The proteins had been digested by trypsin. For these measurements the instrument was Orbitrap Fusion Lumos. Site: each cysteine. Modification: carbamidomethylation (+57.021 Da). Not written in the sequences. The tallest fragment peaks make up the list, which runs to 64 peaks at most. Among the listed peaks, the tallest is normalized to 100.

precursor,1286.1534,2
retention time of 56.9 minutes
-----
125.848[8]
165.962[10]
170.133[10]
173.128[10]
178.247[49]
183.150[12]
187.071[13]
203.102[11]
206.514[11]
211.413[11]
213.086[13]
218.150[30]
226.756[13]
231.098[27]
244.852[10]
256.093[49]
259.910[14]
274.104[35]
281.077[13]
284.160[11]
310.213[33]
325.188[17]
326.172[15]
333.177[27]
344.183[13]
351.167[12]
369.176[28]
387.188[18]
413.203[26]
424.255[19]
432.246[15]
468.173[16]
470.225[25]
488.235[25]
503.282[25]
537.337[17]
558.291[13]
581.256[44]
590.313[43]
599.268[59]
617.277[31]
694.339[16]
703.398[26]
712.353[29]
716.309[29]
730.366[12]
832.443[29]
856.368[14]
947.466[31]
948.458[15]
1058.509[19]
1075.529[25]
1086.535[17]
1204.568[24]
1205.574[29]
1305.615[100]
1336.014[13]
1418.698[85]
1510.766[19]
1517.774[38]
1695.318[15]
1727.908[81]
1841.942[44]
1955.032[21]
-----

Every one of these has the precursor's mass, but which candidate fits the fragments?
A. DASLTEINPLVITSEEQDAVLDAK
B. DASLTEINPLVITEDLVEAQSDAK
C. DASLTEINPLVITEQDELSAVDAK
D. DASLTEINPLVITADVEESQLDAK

Answer: C

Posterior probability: 0.99
Explained peaks:
187.071: b2
203.102: int(TE-CO)
213.086: int(TE-H2O)
218.150: y2
231.098: int(TE)
256.093: b3-H2O
274.104: b3
310.213: int(PLV)
325.188: int(INP)
326.172: int(LTE-H2O)
333.177: y3
344.183: int(LTE)
369.176: b4-H2O
387.188: b4
424.255: int(NPLV)
432.246: y4
470.225: b5-H2O
488.235: b5
503.282: y5
590.313: y6
599.268: b6-H2O
617.277: b6
703.398: y7
712.353: b7-H2O
730.366: b7
832.443: y8
947.466: y9
1058.509: y10-NH3
1075.529: y10
1204.568: y11
1205.574: y11 13C
1305.615: y12
1418.698: y13
1517.774: y14
1727.908: y16
1841.942: y17
1955.032: y18